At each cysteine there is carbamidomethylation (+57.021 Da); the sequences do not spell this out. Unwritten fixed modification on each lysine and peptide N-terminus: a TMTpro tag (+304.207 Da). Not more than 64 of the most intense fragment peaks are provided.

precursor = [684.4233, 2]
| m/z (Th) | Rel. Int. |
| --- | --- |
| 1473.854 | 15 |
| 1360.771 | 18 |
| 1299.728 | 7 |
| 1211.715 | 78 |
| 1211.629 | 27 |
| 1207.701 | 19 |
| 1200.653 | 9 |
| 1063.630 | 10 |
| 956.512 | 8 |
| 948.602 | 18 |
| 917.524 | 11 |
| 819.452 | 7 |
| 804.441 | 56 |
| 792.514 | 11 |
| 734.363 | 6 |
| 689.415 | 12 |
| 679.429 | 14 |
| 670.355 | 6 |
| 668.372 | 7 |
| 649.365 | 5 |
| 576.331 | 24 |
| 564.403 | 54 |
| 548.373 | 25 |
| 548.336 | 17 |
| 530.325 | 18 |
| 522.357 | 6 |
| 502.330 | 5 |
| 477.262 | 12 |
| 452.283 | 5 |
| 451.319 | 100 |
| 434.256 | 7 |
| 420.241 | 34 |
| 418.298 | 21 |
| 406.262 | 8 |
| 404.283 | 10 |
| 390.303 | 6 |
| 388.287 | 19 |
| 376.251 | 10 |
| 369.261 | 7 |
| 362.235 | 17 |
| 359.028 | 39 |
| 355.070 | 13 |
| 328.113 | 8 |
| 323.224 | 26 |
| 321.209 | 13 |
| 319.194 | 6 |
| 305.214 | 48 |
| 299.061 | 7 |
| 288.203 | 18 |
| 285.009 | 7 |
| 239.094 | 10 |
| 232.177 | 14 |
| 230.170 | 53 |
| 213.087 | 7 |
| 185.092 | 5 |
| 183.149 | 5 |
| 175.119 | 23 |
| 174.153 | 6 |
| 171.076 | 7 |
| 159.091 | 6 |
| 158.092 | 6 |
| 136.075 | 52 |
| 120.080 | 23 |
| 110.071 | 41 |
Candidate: DGVLDLK 99%
Mods: only the fixed ones
Precursor error: +0.2 ppm
Share of listed intensity explained: 34%
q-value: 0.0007
Neutral mass: 1366.832 Da
Stretches of unproven order: none
Identified fragments: 451.32 y1+, 564.40 y2+, 679.43 y3+, 792.51 y4+, 948.60 y6+, 420.24 b1+, 477.26 b2+, 576.33 b3+, 689.42 b4+, 804.44 b5+, 917.52 b6+, 548.34 a3+, 305.21 tag ion

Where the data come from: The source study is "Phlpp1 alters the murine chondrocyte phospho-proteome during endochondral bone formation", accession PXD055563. The sample is from Mus musculus. Conditions of this sample: material: chondrocytes; extract: total protein (unenriched); fraction: 04. enzyme=trypsin. Data were collected on Orbitrap Fusion Lumos.